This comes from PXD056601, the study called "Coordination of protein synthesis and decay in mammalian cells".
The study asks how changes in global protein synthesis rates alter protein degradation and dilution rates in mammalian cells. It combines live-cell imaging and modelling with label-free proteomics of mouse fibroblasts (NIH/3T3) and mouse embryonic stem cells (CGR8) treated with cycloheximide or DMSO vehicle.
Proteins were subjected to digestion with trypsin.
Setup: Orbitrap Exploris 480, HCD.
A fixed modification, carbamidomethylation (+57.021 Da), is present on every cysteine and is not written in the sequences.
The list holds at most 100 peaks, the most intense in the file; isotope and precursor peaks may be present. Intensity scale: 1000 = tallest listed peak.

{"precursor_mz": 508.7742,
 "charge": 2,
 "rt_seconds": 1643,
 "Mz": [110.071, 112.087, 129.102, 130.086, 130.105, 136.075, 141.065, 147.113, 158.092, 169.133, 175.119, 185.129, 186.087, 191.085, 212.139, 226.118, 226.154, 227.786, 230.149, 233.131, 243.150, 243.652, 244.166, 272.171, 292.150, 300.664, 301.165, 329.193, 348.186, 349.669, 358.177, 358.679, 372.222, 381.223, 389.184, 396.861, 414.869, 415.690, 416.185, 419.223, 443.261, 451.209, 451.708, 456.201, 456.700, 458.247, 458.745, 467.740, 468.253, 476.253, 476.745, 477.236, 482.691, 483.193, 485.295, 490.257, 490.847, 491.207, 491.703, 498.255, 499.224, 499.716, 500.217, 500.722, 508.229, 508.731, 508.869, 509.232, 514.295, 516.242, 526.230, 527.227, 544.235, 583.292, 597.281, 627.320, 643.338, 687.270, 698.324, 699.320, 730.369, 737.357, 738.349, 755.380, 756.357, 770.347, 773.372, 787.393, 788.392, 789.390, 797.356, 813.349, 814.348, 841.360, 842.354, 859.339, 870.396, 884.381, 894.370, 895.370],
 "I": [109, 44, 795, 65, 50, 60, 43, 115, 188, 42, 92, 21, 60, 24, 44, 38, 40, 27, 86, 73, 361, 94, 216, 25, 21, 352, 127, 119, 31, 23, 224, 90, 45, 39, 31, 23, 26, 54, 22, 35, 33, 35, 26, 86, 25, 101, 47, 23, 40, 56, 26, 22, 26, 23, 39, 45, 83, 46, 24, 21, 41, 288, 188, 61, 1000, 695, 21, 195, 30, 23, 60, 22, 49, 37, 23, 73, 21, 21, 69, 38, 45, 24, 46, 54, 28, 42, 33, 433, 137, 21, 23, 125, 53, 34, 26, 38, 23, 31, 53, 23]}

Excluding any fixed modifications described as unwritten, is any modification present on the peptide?
Negative.

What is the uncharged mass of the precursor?
The calculation (m/z − 1.00728) × 2 returns 1015.534 Da.

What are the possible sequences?
TKGSEAAGAPK
Match probability: 99%

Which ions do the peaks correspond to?
y1	147.11
y2	244.17
y4	372.22
y5	443.26
y6	514.30
y7	643.34
y8	730.37
y9	787.39
y10^2+	458.25
b2	230.15
b9	773.37
y1-H2O	129.10
y1-NH3	130.09
y2-H2O	226.15
b2-H2O	212.14
b9-NH3	756.36
int GAP	226.12
y1-H2O isotope	130.11
y10^2+ isotope	458.75
y9 isotope	788.39
y9 2nd isotope	789.39
Probably co-isolated: M[Oxidation]LQHAASNK, charge 2, m/z 508.25; its peaks: y3 348.19, b3 389.18, y4 419.22, y5 490.26, b5 597.28, y6 627.32, y7 755.38